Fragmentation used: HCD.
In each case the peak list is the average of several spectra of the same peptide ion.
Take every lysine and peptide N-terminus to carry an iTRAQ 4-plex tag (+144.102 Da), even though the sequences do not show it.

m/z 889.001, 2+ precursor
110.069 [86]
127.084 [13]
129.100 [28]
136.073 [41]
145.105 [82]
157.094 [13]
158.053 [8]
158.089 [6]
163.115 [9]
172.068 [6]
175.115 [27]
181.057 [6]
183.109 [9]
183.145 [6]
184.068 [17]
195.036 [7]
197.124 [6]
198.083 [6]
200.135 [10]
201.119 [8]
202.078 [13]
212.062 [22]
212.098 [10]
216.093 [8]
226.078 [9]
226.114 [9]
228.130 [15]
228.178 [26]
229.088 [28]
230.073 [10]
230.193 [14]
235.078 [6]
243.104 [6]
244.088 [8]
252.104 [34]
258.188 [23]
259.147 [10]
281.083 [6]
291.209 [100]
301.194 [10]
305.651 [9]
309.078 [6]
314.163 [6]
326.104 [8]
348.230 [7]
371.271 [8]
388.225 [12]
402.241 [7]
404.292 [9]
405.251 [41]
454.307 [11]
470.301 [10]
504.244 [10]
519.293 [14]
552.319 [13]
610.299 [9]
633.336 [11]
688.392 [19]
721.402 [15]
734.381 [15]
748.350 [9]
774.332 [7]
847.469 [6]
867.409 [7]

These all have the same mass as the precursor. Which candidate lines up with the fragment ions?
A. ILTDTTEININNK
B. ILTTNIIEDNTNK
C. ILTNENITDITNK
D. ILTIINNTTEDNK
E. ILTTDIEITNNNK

E, that is, ILTTDIEITNNNK. b and y ions matched in the spectrum: 6 for A, 4 for B, 4 for C, 4 for D and 9 for E.

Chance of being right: 99%
Annotation: 145.105: cleaved tag; 230.193: a1+; 258.188: b1+; 291.209: y1+; 371.271: b2+; 388.225: y2-NH3+; 405.251: y2+; 454.307: b3-H2O+; 519.293: y3+; 633.336: y4+; 688.392: b5+; 734.381: y5+; 847.469: y6+